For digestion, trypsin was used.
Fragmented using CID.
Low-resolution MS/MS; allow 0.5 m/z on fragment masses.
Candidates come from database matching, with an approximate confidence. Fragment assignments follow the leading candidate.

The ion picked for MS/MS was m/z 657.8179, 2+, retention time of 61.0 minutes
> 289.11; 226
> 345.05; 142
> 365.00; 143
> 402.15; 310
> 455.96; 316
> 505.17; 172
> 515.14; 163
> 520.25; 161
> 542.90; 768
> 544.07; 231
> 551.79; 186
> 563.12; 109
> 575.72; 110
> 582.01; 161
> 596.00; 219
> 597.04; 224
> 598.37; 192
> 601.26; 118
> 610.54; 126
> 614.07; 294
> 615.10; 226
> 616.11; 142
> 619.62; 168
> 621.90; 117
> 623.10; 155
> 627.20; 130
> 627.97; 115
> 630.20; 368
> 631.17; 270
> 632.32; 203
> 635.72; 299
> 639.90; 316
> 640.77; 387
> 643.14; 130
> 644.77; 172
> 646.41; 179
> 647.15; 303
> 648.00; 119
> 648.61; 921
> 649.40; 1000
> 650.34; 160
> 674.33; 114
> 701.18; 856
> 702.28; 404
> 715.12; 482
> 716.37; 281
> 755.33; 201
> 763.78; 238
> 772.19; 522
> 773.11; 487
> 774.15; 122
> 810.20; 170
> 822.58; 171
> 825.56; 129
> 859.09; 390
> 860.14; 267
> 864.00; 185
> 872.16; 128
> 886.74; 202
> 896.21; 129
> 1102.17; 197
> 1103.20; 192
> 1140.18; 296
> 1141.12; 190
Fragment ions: no assignments
ID: unidentified
Observed mass: 1313.621 Da